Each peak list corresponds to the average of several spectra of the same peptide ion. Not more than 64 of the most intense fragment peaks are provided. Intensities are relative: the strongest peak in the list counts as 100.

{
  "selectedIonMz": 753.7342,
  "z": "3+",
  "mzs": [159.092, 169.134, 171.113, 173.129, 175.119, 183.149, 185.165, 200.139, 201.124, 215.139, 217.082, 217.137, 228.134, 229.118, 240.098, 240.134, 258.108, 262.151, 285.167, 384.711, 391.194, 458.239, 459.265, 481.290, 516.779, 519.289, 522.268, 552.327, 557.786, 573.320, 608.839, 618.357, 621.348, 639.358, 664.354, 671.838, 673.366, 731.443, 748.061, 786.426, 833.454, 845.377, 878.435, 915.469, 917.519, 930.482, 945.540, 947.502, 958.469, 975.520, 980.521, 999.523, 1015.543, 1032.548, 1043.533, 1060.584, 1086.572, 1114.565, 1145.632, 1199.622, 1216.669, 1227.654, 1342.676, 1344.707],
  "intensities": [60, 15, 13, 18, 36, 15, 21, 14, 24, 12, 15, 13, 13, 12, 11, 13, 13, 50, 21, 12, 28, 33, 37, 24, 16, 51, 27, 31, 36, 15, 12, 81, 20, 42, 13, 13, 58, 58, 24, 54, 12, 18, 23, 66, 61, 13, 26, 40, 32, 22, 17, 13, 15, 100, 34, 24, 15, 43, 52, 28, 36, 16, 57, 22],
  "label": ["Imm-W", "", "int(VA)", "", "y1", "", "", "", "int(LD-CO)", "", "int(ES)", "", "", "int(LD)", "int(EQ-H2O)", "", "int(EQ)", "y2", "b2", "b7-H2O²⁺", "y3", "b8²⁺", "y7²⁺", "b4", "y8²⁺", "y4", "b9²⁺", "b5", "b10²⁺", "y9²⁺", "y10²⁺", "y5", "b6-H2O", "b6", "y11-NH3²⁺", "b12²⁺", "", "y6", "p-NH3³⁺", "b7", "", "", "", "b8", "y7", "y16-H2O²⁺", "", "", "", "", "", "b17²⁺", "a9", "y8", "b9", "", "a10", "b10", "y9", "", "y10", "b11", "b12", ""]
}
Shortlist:
#1 RQPVASFEQALDWLVKESR (confidence 99%)
Modified residues: none
Molecular formula: C101H159N29O30
Calculated monoisotopic mass: 2258.1808 Da
Intensity explained: 75%
From protein: DNA gyrase subunit B (gyrB, P0AES6)
Residues: 713-731
Protein's organism: Escherichia coli

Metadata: The sample is from Escherichia coli. The peptide ions were fragmented by HCD.